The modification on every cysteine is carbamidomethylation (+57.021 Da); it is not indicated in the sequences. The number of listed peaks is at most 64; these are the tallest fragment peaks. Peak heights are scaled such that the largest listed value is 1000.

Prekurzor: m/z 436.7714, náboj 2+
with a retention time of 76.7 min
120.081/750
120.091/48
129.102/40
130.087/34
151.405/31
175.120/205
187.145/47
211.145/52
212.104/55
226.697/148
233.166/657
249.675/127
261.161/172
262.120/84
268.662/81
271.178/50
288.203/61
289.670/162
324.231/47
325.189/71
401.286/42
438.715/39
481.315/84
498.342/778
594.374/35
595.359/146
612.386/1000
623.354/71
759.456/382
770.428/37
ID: LFNPLIR
P(correct): 0.99
Modified residues: none; Monoisotopic mass: 871.5280 Da; Error: +0.3 ppm; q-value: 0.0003; Residues the ladder does not order: none
What each peak is:
ion	m/z
immonium F	120.081
y1	175.120
int. PL	211.145
int. NP	212.104
a2	233.166
y4++	249.675
b2	261.161
int. FN	262.120
y2-NH3	271.178
y2	288.203
int. PLI	324.231
int. NPL	325.189
y3	401.286
y4-NH3	481.315
y4	498.342
y5-NH3	595.359
y5	612.386
y6	759.456

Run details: The sample was obtained from Homo sapiens. The study asks how G-quadruplex structures in core promoter DNA influence transcription by identifying nuclear proteins that bind a biotin-labeled G4-forming core promoter DNA. Pull-downs with HEK293T nuclear extract were done with or without the G4-stabilizing ligand TMPyP4 (20 µM). Conditions of this sample: strain: HEK293T; material: nuclear extract; extract: pull-down with biotinylated G4-containing core promoter DNA; treatment: vehicle (DMSO). enzyme=trypsin. Acquired on Orbitrap Exploris 480 with HCD.